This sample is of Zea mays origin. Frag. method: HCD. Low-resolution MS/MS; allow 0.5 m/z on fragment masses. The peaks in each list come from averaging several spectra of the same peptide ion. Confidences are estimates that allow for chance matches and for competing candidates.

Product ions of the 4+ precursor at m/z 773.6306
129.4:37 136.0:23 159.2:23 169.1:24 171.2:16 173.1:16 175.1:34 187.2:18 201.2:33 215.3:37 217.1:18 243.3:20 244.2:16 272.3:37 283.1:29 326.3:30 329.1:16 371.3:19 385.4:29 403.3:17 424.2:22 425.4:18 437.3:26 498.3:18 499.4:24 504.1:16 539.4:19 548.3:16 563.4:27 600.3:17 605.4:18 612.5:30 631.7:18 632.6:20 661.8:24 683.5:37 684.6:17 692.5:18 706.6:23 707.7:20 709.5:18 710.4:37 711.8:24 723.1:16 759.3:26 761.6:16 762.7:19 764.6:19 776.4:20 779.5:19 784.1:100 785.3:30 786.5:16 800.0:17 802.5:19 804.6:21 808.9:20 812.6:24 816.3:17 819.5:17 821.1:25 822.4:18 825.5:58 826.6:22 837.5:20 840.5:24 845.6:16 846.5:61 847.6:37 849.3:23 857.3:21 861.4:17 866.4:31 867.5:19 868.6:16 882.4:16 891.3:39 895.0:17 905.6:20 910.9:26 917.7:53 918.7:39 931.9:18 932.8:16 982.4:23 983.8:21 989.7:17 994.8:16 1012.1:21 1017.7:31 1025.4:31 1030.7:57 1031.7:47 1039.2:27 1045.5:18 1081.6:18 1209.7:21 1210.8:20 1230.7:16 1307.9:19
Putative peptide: TDGVDEEHVVQLVDTFPGQSIDFFGALR
Estimated confidence: 99%
Modified residues: none | Molecular formula: C138H207N35O46 | Organism: Zea mays | Order not fixed by the main ion series: T1-D2, G3-V9, L12-T15, P17-Q19, S20-I21, F24-L27
Assignments: 175.1 y1 | 217.1 b2 | 563.4 y5 | 605.4 b11(2+) | 710.4 y6 | 819.5 b15(2+) | 825.5 y7 | 826.6 y7+i | 982.4 b9 | 1025.4 y9 | 1081.6 b10 | 1209.7 b11 | 1307.9 y12